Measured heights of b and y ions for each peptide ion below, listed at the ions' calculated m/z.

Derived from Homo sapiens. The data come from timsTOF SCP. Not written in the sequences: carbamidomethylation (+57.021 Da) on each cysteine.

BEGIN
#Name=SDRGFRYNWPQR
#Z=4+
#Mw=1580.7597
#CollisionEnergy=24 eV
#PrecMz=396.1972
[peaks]
303.178	49.0 y2
359.167	11.3 b3
360.183	49.0 b6++
400.230	100.0 y3
416.189	23.2 b4
498.736	46.9 b8++
563.257	48.5 b5
END

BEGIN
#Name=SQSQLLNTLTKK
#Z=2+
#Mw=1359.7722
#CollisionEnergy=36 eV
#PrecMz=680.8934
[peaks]
303.130	85.4 b3
376.255	36.2 y3
590.387	76.7 y5
657.357	62.9 b6
817.514	100.0 y7
930.598	44.8 y8
1145.689	69.8 y10
1214.674	40.5 b11
END

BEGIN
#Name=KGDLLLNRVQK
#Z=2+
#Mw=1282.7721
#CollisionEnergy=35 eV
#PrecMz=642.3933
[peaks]
301.151	54.6 b3
414.235	90.7 b4
527.319	59.3 b5
640.403	18.5 b6
644.384	100.0 y5
757.468	84.3 y6
870.552	56.5 y7
983.636	52.8 y8
1009.615	47.2 b9
1137.674	20.4 b10
END

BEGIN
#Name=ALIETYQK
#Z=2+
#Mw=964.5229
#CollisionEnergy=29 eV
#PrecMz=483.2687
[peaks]
275.171	57.2 y2
427.255	86.1 b4
438.235	65.9 y3
539.282	51.5 y4
668.325	65.9 y5
781.409	100.0 y6
819.425	51.5 b7
894.493	31.8 y7
END

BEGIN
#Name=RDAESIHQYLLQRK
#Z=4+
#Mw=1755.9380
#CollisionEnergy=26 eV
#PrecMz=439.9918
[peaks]
272.135	38.1 b2
303.214	43.8 y2
343.172	48.4 b3
405.199	53.7 b7++
431.272	61.5 y3
469.228	54.9 b8++
472.215	46.3 b4
474.785	56.5 y7++
543.314	48.8 y8++
544.357	78.7 y4
550.760	87.3 b9++
559.247	100.0 b5
607.302	37.3 b10++
643.372	47.9 y10++
657.441	34.4 y5
672.331	66.4 b6
809.390	44.7 b7
820.504	61.1 y6
937.449	21.3 b8
948.562	21.7 y7
END

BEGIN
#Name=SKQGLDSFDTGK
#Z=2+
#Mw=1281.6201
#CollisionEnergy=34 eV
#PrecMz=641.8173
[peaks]
305.182	69.2 y3
344.193	100.0 b3
401.214	74.4 b4
420.209	53.0 y4
567.277	49.6 y5
629.325	89.7 b6
654.309	75.2 y6
769.336	39.3 y7
863.426	33.3 b8
882.420	67.5 y8
939.442	59.0 y9
978.453	37.6 b9
1067.500	43.6 y10
1136.522	50.4 b11
END

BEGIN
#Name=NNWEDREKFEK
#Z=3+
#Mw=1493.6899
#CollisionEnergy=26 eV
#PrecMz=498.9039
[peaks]
229.093	75.0 b2
415.172	73.2 b3
418.735	100.0 y6++
423.224	66.9 y3
476.248	88.4 y7++
540.770	98.2 y8++
551.319	69.6 y4
633.809	80.4 y9++
680.361	72.3 y5
690.831	87.5 y10++
END

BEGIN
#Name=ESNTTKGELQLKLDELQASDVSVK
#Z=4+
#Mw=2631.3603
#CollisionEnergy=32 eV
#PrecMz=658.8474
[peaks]
331.125	57.9 b3
333.213	83.6 y3
432.282	45.7 y4
533.220	27.1 b5
547.309	55.7 y5
634.341	42.8 y6
705.378	100.0 y7
833.436	27.9 y8
843.931	70.0 b15++
900.473	38.6 b16++
960.463	6.4 b9
END

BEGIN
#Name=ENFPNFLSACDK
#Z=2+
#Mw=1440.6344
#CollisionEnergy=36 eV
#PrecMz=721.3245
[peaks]
244.093	57.5 b2
262.140	44.0 y2
391.161	70.9 b3
493.208	51.5 y4
580.240	50.0 y5
693.324	41.0 y6
840.392	64.2 y7
862.409	62.0 b7
954.435	67.2 y8
1051.488	100.0 y9
END

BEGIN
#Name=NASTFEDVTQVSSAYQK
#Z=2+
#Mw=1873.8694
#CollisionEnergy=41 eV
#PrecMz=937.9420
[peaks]
273.119	55.6 b3
275.171	83.3 y2
374.167	7.9 b4
438.235	100.0 y3
509.272	91.3 y4
521.235	73.0 b5
596.304	75.4 y5
650.278	78.6 b6
683.336	77.0 y6
765.305	55.6 b7
782.404	81.7 y7
864.373	69.0 b8
910.463	61.1 y8
965.421	61.1 b9
1011.511	31.7 y9
1110.579	67.5 y10
1192.548	62.7 b11
1437.649	17.5 b14
END